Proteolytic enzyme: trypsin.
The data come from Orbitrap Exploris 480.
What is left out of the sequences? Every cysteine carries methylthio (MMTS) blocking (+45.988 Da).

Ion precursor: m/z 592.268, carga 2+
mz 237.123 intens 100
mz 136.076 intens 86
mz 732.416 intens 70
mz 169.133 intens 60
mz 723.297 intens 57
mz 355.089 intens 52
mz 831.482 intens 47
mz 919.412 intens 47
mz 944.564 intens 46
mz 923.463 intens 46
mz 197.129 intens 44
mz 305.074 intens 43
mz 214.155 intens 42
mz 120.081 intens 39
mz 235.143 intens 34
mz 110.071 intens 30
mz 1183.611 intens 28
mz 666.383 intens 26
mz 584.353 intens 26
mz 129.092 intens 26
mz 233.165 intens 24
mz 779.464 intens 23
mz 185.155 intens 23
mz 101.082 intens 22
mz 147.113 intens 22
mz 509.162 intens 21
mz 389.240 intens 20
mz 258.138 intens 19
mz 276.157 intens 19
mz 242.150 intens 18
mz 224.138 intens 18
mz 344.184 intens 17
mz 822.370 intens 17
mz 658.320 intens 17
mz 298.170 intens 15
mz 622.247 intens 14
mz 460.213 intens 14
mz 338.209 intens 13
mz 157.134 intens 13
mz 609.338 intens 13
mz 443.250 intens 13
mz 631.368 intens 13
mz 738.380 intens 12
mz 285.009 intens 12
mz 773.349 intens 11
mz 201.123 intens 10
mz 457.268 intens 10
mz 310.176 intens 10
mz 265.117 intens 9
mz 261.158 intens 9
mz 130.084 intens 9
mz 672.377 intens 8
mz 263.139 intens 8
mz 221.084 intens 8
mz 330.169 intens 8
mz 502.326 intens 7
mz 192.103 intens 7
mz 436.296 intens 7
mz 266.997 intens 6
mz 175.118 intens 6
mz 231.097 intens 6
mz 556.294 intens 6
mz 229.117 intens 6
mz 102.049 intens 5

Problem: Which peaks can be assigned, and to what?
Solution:
110.07  imm(H)
120.08  imm(F)
136.08  imm(Y)
237.12  a2
265.12  b2
305.07  y2
460.21  y8 2+
509.16  y4
622.25  y5
723.30  y6
822.37  y7
919.41  y8

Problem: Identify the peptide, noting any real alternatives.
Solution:
1) TYPVTIGFHC (confident)

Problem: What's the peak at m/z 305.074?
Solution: It is y2 at m/z 305.074: the last 2 residues (HC), charge 1+.

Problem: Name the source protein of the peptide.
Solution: Guanylate cyclase (EOD39_8564, A0A662YZ26, Acipenser ruthenus), residues 2678 to 2687; it is shared, with other genes numbering 1.